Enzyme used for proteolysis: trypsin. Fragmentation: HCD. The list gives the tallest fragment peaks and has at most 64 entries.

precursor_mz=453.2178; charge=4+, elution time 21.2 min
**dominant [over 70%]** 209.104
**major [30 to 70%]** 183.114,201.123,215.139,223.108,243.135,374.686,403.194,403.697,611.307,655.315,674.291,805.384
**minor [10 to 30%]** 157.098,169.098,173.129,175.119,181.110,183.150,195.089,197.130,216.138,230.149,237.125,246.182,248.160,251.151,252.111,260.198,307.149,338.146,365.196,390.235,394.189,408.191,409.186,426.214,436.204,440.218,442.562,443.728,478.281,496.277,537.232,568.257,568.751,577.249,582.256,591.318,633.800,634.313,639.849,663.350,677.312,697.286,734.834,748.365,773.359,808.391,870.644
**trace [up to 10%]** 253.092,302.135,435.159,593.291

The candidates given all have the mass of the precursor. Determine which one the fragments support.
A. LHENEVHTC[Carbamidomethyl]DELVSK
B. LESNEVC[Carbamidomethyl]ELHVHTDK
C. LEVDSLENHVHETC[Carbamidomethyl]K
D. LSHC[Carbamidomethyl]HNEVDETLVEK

Answer: C
Compare the matched b and y ions: 1 for A, 1 for B, 10 for C and 1 for D.

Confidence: 0.99
What each peak is: 215.14 [a2] | 243.14 [b2] | 302.14 [int VDS] | 307.15 [y2] | 408.19 [y3] | 537.23 [y4] | 568.26 [y9-H2O^2] | 568.75 [y9-NH3^2] | 577.25 [y9^2] | 633.80 [y10^2] | 674.29 [y5] | 677.31 [y11^2] | 734.83 [y12^2] | 773.36 [y6]